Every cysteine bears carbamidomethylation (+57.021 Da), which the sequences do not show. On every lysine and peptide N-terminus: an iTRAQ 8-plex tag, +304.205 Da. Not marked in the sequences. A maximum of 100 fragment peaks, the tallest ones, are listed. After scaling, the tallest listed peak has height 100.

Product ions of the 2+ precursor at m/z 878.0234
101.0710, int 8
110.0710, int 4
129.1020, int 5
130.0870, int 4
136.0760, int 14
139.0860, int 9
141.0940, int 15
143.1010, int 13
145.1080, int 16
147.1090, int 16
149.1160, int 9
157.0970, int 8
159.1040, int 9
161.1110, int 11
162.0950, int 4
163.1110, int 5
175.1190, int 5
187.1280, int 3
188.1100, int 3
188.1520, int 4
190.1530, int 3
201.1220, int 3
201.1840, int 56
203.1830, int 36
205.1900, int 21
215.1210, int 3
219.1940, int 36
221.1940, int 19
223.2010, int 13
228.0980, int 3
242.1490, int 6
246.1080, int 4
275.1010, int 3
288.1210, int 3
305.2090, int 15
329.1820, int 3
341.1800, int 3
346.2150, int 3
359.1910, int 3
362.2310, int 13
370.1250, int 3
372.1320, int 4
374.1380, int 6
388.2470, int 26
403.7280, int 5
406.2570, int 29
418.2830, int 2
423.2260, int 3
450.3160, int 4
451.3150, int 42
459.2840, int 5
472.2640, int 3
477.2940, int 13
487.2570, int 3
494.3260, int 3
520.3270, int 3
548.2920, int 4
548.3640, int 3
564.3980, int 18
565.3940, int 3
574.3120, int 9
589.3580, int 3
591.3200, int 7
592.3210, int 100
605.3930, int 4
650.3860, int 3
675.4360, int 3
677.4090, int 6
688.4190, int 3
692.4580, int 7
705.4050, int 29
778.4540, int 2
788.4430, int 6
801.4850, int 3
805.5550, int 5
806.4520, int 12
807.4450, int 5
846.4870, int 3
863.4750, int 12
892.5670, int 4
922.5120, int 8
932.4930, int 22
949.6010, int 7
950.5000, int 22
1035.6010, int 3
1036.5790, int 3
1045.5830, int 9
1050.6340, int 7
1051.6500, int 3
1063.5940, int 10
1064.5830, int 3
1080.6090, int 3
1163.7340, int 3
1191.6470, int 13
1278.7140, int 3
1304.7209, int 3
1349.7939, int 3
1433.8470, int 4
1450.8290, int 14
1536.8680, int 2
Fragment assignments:
Q immonium	101.07
int. SL	201.12
int. TGS-H2O	228.10
int. LQ	242.15
int. TGS	246.11
cleaved tag	305.21
int. SLQ	329.18
int. ITGS	359.19
b1+	406.26
y1+	451.32
b2-H2O+	459.28
b2+	477.29
y2+	564.40
b3-H2O+	574.31
b3+	592.32
y3-NH3+	675.44
a4+	677.41
y3+	692.46
b4+	705.41
a5+	778.45
b5-H2O+	788.44
y4+	805.56
b5+	806.45
b6+	863.48
y5+	892.57
a7+	922.51
b7-H2O+	932.49
y6+	949.60
b7+	950.50
b8-H2O+	1045.58
y7+	1050.63
b8+	1063.59
y8+	1163.73
b9+	1191.65
b10+	1304.72
y10+	1349.79
Potential peptides: {"TADITGSLQLK": "99%"}
Mods: only the fixed ones
Elemental formula: C63[13C]14H135N19[15N]2O24
Monoisotopic mass: 1754.0399 Da
Precursor mass error: -4.4 ppm
Intensity explained: 47%
Bonds covered: 10 of 10
Organism: Phaeodactylum tricornutum

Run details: This sample is of Phaeodactylum tricornutum origin. Recorded for this sample: material: cells. The enzyme used for digestion was trypsin. The measurements were made on LTQ Orbitrap Velos.